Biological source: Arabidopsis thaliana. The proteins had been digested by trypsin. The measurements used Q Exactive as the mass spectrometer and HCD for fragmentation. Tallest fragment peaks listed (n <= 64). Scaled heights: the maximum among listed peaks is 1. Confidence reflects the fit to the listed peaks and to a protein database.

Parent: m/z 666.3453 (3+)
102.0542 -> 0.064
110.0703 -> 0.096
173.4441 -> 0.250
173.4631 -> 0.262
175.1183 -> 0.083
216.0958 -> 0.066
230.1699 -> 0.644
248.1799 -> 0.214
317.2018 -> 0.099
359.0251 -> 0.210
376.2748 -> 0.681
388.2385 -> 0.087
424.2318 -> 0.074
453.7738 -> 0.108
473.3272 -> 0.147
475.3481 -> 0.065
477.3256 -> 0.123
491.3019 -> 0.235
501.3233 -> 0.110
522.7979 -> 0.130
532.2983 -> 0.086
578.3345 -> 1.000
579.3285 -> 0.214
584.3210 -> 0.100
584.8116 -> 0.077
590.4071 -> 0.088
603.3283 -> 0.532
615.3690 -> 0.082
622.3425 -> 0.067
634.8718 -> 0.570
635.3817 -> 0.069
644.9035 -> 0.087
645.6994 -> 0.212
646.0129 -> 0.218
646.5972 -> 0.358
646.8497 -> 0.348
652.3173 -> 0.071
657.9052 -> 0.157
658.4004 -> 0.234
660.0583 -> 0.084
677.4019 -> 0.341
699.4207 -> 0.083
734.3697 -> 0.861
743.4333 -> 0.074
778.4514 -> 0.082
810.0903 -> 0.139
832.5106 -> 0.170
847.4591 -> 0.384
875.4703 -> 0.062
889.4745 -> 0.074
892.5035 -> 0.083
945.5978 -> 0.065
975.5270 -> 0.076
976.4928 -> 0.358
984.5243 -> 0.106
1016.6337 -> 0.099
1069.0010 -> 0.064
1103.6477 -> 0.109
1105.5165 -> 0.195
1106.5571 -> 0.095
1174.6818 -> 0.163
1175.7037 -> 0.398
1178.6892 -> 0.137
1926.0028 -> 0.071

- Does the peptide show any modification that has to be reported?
  Yes, the peptide bears a TMT 6/10/11-plex tag on the N-terminus and a TMT 6/10/11-plex tag on K14.

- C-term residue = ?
  It is lysine (K).

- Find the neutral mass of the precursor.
  1996.014 Da. Working: subtract the proton mass 1.00728 from the m/z, then multiply by 3.

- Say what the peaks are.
    376.2748 y1
  491.3019 y2
  578.3345 y3
  677.4019 y4
  778.4514 y5
  532.2983 b3
  603.3283 b4
  734.3697 b5
  847.4591 b6
  976.4928 b7
  875.4703 y6-NH3
  102.0542 imm. E
  230.1699 whole tag

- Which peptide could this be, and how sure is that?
  [TMT6plex]-NSTAMLEENTVSDK[TMT6plex], 98%

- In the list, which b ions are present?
  b3, b4, b5, b6 and b7.

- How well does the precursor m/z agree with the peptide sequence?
  theoretical_mz=666.3469; error=-2.4 ppm.

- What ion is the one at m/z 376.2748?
  For m/z 376.2748, the assignment is y1: the last residue (K), charge 1+.

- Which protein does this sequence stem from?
  Protein SUPPRESSOR OF QUENCHING 1, chloroplastic (SOQ1, Q8VZ10), residues 299 to 312 (shared; other genes: 3).